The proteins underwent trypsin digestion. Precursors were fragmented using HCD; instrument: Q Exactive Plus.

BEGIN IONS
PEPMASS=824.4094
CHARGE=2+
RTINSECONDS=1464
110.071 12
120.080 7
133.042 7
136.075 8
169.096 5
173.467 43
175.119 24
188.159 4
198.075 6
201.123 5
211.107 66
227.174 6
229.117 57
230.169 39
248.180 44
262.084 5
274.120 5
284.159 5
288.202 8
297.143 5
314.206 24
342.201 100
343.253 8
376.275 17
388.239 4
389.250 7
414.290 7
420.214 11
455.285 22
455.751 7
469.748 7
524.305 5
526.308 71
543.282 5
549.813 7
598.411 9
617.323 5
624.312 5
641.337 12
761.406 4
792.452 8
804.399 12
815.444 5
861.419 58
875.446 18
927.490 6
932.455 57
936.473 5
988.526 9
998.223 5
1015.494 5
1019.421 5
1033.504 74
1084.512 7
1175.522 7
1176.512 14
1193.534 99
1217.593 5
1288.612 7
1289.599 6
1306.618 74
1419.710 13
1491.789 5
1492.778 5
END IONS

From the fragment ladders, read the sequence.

Given a precursor m/z of 824.4094 and a charge of 2+, the neutral mass equals 1646.804 Da.

y ladder from the C-terminus, baseline water + proton = 19.018:
y1 175.119: +156.101 = R
y2 288.202: +113.083 = L/I
y3 389.250: +101.048 = T
y4 526.308: +137.058 = H
y5 641.337: +115.029 = D
y6 804.399: +163.062 = Y
y7 861.419: +57.020 = G
y8 932.455: +71.036 = A
y9 1033.504: +101.049 = T
y10 1193.534: +160.030 = C(+57.02)
y11 1306.618: +113.084 = L/I
y12 1419.710: +113.092 = L/I
Final y -> MH+: 228.10 = perhaps D + L/I, or E + V, or M + P, or N + N (order unknown)

b series | from N-terminus | start H+ (1.007):
b2 229.117: +228.110 = perhaps D + L/I, or E + V, or M + P (order unknown)
b3 342.201: +113.084 = L/I
b4 455.285: +113.084 = L/I

So far the sequence reads [228.110 Da]LLC[Carbamidomethyl]TAGYDHTLR, with masses in place of the unread parts. I and L are not distinguished.

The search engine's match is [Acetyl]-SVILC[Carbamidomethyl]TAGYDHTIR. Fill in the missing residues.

[Acetyl]-SV accounts for the 228.110 gap (calc. 228.111).
Whole peptide: calculated 1646.809 Da, measured 1646.804.

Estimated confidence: 0.99
Fragment ions:
mz,ion
110.07,H immonium
133.04,C(cam) immonium
136.08,Y immonium
175.12,y1
201.12,a2
211.11,b2-H2O
227.17,int. IL
229.12,b2
262.08,int. C[Carbamidomethyl]T
274.12,int. LC[Carbamidomethyl]
288.20,y2
314.21,a3
342.20,b3
389.25,y3
455.29,b4
526.31,y4
624.31,y5-NH3
641.34,y5
804.40,y6
861.42,y7
932.46,y8
1015.49,y9-H2O
1033.50,y9
1175.52,y10-H2O
1176.51,y10-NH3
1193.53,y10
1288.61,y11-H2O
1289.60,y11-NH3
1306.62,y11
1419.71,y12